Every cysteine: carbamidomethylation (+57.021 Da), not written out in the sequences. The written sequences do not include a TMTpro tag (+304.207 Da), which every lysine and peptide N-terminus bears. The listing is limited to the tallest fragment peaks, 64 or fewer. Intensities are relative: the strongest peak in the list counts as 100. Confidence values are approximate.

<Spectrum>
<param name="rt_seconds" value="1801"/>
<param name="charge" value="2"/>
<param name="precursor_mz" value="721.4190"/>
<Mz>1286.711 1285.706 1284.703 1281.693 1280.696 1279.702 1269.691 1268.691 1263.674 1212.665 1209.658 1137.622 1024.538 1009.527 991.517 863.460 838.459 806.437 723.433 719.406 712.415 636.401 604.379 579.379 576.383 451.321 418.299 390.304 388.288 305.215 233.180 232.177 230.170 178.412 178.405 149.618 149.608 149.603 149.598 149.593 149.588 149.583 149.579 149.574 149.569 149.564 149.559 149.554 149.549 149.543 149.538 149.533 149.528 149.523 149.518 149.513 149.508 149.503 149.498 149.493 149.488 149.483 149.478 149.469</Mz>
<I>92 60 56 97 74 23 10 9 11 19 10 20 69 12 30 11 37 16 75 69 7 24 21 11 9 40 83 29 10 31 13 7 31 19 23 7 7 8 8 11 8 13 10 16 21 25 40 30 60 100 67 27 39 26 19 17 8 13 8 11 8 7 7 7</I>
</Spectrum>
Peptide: LWDSGQK - very strong
Mods: only the fixed ones
Monoisotopic mass: 1440.8222 Da
Precursor mass error: +0.9 ppm
Share of listed intensity explained: 32%
Cleavages seen: 6 of 6
Precursor neutral mass: 1440.823 Da
Order taken from the database: none
Peak annotations:
451.32 y1
579.38 y2
636.40 y3
723.43 y4
838.46 y5
1024.54 y6
418.30 b1
604.38 b2
719.41 b3
806.44 b4
863.46 b5
991.52 b6
390.30 a1
576.38 a2
712.42 parent-H2O++
305.22 intact tag

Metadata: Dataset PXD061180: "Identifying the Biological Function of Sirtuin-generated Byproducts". Sample from Homo sapiens. Conditions of this sample: strain: HCT116; material: cell lysate; extract: soluble fraction after 48-58 °C heat gradient; multiplexed treatments: water control, O-acetyl-ADP-ribose, ADP-ribose, nicotinamide, NAD, AMP (1 mM each). Cleaved with trypsin. Spectra were recorded on Orbitrap Fusion Lumos using HCD fragmentation.